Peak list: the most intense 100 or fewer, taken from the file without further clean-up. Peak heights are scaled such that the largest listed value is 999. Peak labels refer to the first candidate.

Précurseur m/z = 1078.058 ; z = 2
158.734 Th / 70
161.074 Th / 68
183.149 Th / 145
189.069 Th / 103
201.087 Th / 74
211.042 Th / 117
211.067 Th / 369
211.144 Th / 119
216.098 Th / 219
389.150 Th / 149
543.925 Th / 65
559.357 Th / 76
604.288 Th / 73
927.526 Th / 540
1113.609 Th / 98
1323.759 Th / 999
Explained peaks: a2 = 161.074; int PI-CO = 183.149; b2 = 189.069; int EA = 201.087; int PI = 211.144; b4 = 389.150; y5 = 559.357; y9 = 927.526; y13 = 1323.759
Putative IDs: {"GMEAVDTGAPISVPVGDVTLGR[Methyl]": 0.25, "GMEAVDTGAPISVPVGD[Methyl]VTLGR": 0.10, "none of these": 0.65}
Measured neutral mass: 2154.101 Da

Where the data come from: The sample derives from Bacillus subtilis subsp. subtilis str. 168. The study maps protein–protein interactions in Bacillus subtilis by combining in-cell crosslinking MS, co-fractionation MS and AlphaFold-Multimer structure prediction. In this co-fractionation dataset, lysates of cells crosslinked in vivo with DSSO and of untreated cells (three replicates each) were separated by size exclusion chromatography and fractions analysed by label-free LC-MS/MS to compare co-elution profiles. The sample: strain: 168. Digestion: trypsin. Mass spectrometer: Q Exactive.